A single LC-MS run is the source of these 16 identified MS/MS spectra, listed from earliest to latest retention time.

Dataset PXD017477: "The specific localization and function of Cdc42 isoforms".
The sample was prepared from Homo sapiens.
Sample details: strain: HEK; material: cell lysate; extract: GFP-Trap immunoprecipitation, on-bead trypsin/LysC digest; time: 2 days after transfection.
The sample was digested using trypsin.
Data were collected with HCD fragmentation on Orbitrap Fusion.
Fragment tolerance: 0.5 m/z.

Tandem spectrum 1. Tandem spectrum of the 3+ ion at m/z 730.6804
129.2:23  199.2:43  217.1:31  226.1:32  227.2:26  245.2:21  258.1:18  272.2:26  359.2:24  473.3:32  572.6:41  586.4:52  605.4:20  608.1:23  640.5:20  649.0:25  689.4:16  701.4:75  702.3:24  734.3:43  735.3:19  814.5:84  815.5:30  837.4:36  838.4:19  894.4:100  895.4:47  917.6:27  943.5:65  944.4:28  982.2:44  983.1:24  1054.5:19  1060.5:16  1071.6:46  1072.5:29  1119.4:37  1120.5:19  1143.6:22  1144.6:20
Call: YRDVAECGPQQELDLNSPR
Posterior probability: 90%
Marked peaks:
272.2 → y2
359.2 → y3
473.3 → y4
586.4 → y5
701.4 → y6
814.5 → y7
943.5 → y8
1071.6 → y9
649.0 → y11++
605.4 → b5
734.3 → b6
837.4 → b7
894.4 → b8
1119.4 → b10
1054.5 → y9-NH3
702.3 → y6 13C
735.3 → b6 13C
815.5 → y7 13C
838.4 → b7 13C
895.4 → b8 13C
944.4 → y8 13C
1072.5 → y9 13C
1120.5 → b10 13C

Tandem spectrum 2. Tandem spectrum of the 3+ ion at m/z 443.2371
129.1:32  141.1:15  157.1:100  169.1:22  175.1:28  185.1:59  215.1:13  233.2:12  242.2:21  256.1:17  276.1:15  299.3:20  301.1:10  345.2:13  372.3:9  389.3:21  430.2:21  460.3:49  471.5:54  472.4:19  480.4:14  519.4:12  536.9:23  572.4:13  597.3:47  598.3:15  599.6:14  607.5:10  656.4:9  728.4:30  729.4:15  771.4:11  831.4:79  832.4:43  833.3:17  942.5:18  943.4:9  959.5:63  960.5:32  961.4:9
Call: IAALQCMHALTR
Posterior probability: 90%
Marked peaks:
175.1 → y1
276.1 → y2
389.3 → y3
460.3 → y4
597.3 → y5
299.3 → y5++
728.4 → y6
831.4 → y7
959.5 → y8
480.4 → y8++
536.9 → y9++
572.4 → y10++
185.1 → b2
256.1 → b3
301.1 → b6++
372.3 → y3-NH3
942.5 → y8-NH3
157.1 → a2 or y1-H2O
598.3 → y5 13C
729.4 → y6 13C
832.4 → y7 13C
943.4 → y8-NH3 13C
960.5 → y8 13C

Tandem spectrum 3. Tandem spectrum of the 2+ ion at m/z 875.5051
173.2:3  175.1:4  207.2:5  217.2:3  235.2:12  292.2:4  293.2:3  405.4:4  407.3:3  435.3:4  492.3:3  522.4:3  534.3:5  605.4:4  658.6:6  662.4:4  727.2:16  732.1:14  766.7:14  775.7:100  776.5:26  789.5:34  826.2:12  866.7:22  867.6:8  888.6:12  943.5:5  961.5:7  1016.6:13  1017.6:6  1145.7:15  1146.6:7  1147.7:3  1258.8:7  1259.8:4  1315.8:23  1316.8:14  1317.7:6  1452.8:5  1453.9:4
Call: VTPHGLEKVPGIFISR
Posterior probability: 99%
Marked peaks:
175.1 → y1
522.4 → y4
789.5 → y7
888.6 → y8
1016.6 → y9
1145.7 → y10
1258.8 → y11
1315.8 → y12
658.6 → y12++
1452.8 → y13
727.2 → y13++
775.7 → y14++
826.2 → y15++
435.3 → b4
492.3 → b5
605.4 → b6
961.5 → b9
766.7 → y14-H2O++
943.5 → b9-H2O
173.2 → a2
407.3 → a4
866.7 → precursor-H2O++
1017.6 → y9 13C
1146.6 → y10 13C
1259.8 → y11 13C
1316.8 → y12 13C
1453.9 → y13 13C

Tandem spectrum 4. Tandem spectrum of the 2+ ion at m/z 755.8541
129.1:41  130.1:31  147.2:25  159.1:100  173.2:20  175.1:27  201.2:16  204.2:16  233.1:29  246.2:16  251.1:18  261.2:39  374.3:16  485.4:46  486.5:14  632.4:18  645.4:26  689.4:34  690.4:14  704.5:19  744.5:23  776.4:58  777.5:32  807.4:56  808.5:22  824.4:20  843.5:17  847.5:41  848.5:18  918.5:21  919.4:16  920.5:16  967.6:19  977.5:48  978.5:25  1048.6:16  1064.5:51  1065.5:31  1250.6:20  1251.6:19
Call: MEWSGICTTQQVK
Posterior probability: 90%
Marked peaks:
147.2 → y1
246.2 → y2
374.3 → y3
704.5 → y6
807.4 → y7
920.5 → y8
977.5 → y9
1064.5 → y10
1250.6 → y11
261.2 → b2
129.1 → y1-H2O
233.1 → a2
159.1 → W immonium
808.5 → y7 13C
978.5 → y9 13C
1065.5 → y10 13C
1251.6 → y11 13C

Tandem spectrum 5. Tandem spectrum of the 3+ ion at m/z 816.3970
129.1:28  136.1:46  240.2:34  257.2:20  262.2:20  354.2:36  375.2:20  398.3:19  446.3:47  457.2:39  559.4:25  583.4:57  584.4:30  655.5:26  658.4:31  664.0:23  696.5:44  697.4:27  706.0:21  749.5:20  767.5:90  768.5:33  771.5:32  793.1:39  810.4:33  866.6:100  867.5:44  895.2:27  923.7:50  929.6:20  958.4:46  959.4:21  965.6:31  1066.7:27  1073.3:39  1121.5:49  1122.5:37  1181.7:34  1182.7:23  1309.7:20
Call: QQNCQGGFSSTQDTVVALHALSR
Posterior probability: 90%
Marked peaks:
262.2 → y2
375.2 → y3
446.3 → y4
583.4 → y5
696.5 → y6
767.5 → y7
866.6 → y8
965.6 → y9
1066.7 → y10
1181.7 → y11
1309.7 → y12
655.5 → y12++
706.0 → y13++
793.1 → y15++
895.2 → y17++
923.7 → y18++
257.2 → b2
129.1 → b2++
240.2 → b2-NH3
354.2 → b3-NH3
457.2 → b4-NH3
749.5 → y14++ or y7-H2O
810.4 → precursor-H2O+++
768.5 → y7 13C
867.5 → y8 13C
1182.7 → y11 13C

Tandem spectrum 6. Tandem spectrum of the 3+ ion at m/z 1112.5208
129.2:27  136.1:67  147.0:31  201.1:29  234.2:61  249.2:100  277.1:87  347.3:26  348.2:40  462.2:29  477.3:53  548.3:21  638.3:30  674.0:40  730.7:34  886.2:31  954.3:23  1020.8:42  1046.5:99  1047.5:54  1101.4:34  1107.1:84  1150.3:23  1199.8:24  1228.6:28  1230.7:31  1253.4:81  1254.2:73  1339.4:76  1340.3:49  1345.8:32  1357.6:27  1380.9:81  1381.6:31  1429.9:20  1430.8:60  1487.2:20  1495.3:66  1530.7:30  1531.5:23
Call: YLAEVACGDDRKQTIDNSQGAYQEAFDISK
Posterior probability: 90%
Marked peaks:
147.0 → y1
234.2 → y2
347.3 → y3
462.2 → y4
1228.6 → y11
1150.3 → y20++
1380.9 → y25++
1429.9 → y26++
1530.7 → y28++
1020.8 → y28+++
277.1 → b2
348.2 → b3
477.3 → b4
1199.8 → b22++
886.2 → b24+++
1495.3 → b27++
129.2 → y1-H2O
249.2 → a2
548.3 → a5
136.1 → Y immonium

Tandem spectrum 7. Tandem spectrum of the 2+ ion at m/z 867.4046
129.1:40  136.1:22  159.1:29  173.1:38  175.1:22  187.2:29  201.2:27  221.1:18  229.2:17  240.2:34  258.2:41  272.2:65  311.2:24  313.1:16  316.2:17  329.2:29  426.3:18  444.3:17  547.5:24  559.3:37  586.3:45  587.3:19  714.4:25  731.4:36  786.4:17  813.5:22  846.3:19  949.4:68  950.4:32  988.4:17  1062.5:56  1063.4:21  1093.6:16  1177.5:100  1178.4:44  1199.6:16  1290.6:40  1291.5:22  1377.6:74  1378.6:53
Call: LGSVSLDLCDGDTGEPR
Posterior probability: 90%
Marked peaks:
175.1 → y1
272.2 → y2
559.3 → y5
731.4 → y7
846.3 → y8
949.4 → y9
1062.5 → y10
1177.5 → y11
1290.6 → y12
1377.6 → y13
258.2 → b3
444.3 → b5
714.4 → y7-NH3
240.2 → b3-H2O
426.3 → b5-H2O
329.2 → a4
950.4 → y9 13C
1063.4 → y10 13C
1178.4 → y11 13C
1291.5 → y12 13C
1378.6 → y13 13C

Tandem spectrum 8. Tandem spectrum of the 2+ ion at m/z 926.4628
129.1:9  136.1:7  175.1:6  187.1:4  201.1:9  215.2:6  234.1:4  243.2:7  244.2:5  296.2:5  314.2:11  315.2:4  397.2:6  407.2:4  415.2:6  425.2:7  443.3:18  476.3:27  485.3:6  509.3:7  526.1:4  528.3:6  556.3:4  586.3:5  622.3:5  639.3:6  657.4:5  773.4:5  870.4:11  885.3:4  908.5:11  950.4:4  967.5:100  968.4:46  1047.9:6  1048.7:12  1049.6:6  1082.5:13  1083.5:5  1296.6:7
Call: ELAEITLDPPPNCSAGPK
Posterior probability: 90%
Marked peaks:
244.2 → y2
773.4 → y8
870.4 → y9
967.5 → y10
1082.5 → y11
1296.6 → y13
243.2 → b2
314.2 → b3
443.3 → b4
556.3 → b5
657.4 → b6
885.3 → b8
129.1 → y1-H2O
950.4 → y10-NH3
296.2 → b3-H2O
425.2 → b4-H2O
639.3 → b6-H2O
215.2 → a2
415.2 → a4
528.3 → a5
968.4 → y10 13C
1083.5 → y11 13C

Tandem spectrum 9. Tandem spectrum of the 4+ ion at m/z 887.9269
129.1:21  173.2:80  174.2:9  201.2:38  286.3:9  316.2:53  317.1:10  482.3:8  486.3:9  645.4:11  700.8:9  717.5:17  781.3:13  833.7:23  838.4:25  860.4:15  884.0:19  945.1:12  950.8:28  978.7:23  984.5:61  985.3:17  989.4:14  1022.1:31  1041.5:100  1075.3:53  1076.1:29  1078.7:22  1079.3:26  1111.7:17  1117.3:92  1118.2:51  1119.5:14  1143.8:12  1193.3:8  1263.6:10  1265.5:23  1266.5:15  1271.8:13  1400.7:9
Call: TVDLGLTGNHGVVHPSLADSANKFEENTYCFGR
Posterior probability: 90%
Marked peaks:
482.3 → y4
645.4 → y5
860.4 → y7
989.4 → y8
1265.5 → y10
833.7 → y14++
1075.3 → y19++
1143.8 → y20++
1193.3 → y21++
950.8 → y26+++
984.5 → y27+++
1117.3 → y31+++
201.2 → b2
316.2 → b3
486.3 → b5
1263.6 → b13
1400.7 → b14
700.8 → b14++
1078.7 → b22++
173.2 → a2
1266.5 → y10 13C

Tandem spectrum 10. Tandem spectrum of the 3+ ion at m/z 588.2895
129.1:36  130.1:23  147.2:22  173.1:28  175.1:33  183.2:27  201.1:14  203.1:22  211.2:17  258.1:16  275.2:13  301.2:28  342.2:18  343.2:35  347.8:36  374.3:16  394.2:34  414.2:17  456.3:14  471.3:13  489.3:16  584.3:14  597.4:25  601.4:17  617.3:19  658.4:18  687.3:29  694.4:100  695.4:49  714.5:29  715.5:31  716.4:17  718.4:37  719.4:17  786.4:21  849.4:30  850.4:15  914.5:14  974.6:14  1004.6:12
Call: LPLMECVQMTQDVQK
Posterior probability: 90%
Marked peaks:
147.2 → y1
275.2 → y2
374.3 → y3
489.3 → y4
617.3 → y5
718.4 → y6
849.4 → y7
211.2 → b2
584.3 → b5
687.3 → b6
786.4 → b7
914.5 → b8
129.1 → y1-H2O
258.1 → y2-NH3
471.3 → y4-H2O
183.2 → a2
719.4 → y6 13C
850.4 → y7 13C

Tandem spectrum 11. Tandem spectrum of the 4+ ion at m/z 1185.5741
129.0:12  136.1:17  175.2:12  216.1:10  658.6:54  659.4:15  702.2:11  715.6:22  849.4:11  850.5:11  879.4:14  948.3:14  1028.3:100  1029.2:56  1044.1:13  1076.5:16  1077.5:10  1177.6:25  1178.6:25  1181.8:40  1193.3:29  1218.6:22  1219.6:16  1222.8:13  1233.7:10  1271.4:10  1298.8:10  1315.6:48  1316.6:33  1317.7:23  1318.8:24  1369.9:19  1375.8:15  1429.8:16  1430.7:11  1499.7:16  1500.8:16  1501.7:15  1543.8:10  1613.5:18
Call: TFTSQHFVQTPNKPDVTNENVFCIYQSAINPPHYELIYQR
Posterior probability: 90%
Marked peaks:
175.2 → y1
1218.6 → y9
1315.6 → y10
658.6 → y10++
1429.8 → y11
715.6 → y11++
702.2 → b6
849.4 → b7
948.3 → b8
1076.5 → b9
1177.6 → b10
1193.3 → b21++
879.4 → b23+++
1499.7 → b13-NH3
136.1 → Y immonium
1077.5 → b9 13C
1219.6 → y9 13C
1316.6 → y10 13C
1430.7 → y11 13C
1500.8 → b13-NH3 13C

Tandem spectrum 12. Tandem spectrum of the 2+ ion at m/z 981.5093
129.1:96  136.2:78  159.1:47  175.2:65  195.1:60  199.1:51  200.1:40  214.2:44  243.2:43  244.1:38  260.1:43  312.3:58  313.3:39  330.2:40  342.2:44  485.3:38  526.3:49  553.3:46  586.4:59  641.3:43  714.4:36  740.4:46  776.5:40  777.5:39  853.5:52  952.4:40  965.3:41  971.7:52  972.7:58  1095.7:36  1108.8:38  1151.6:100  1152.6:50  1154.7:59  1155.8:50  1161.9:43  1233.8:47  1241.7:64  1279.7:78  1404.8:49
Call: VNQNNLQAQVIVDYLCK
Posterior probability: 90%
Marked peaks:
526.3 → y4
641.3 → y5
740.4 → y6
853.5 → y7
952.4 → y8
1151.6 → y10
1279.7 → y11
214.2 → b2
342.2 → b3
129.1 → y1-H2O
972.7 → precursor-H2O++
136.2 → Y immonium
1152.6 → y10 13C

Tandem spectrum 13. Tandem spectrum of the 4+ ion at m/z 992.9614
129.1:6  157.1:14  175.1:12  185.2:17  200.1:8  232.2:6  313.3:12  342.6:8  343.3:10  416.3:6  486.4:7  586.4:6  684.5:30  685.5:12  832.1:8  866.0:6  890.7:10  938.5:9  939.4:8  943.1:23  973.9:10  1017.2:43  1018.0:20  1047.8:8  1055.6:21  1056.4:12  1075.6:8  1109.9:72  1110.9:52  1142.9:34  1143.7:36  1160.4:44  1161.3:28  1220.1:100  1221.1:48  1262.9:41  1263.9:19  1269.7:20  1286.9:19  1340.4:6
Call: LAQCQVYDMRPETDPQSMFGMRDPPMFIPTPVDR
Posterior probability: 90%
Marked peaks:
175.1 → y1
486.4 → y4
684.5 → y6
1075.6 → y9
1269.7 → y11
1160.4 → y20++
1017.2 → y26+++
1055.6 → y27+++
1109.9 → y28+++
1142.9 → y29+++
185.2 → b2
313.3 → b3
416.3 → b4
938.5 → b16++ or y16++
1047.8 → y18++ or b18++
685.5 → y6 13C

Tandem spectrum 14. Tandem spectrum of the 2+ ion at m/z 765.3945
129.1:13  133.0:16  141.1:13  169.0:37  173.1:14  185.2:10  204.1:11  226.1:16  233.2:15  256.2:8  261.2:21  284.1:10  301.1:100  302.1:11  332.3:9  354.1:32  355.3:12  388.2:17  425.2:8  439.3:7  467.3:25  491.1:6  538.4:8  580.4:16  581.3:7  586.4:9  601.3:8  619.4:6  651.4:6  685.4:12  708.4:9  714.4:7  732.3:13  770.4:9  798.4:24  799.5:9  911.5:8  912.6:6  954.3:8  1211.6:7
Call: LFAPQQILQCSPAN
Posterior probability: 90%
Marked peaks:
133.0 → y1
204.1 → y2
301.1 → y3
388.2 → y4
491.1 → y5
619.4 → y6
732.3 → y7
261.2 → b2
332.3 → b3
685.4 → b6
798.4 → b7
911.5 → b8
284.1 → y3-NH3
601.3 → y6-H2O
714.4 → y7-H2O
1211.6 → b11-H2O
233.2 → a2
799.5 → b7 13C
912.6 → b8 13C

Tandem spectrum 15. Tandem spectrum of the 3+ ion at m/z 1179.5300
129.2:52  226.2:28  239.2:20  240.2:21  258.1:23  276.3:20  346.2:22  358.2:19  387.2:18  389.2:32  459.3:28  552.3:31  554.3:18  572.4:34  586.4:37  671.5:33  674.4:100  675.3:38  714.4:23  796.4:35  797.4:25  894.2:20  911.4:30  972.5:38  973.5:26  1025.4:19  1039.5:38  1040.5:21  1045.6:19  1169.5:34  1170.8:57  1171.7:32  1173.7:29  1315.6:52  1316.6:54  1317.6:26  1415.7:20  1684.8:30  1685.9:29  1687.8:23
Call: SLKELDQGTPQYMENMEQVFEQCQQFEEK
Posterior probability: 90%
Marked peaks:
276.3 → y2
552.3 → y4
911.4 → y7
1039.5 → y8
1315.6 → y10
1170.8 → y18++
972.5 → b9
129.2 → y1-H2O
258.1 → y2-H2O
387.2 → y3-H2O
554.3 → b5-NH3
796.4 → b7-H2O
1173.7 → precursor-H2O+++
973.5 → b9 13C
1040.5 → y8 13C
1316.6 → y10 13C

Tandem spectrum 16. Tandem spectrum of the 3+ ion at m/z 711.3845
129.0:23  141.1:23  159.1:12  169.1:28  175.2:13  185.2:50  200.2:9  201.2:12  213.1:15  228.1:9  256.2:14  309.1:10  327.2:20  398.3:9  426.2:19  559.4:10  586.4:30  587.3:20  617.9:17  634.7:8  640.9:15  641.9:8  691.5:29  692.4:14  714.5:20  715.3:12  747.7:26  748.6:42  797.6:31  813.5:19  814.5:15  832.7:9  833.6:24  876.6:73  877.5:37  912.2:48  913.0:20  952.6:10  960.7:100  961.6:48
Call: VIPASAVIFGMAVECAEIRR
Posterior probability: 90%
Marked peaks:
175.2 → y1
747.7 → y6
617.9 → y11++
691.5 → y12++
797.6 → y14++
912.2 → y17++
960.7 → y18++
640.9 → y18+++
213.1 → b2
185.2 → a2
876.6 → y7 or y16++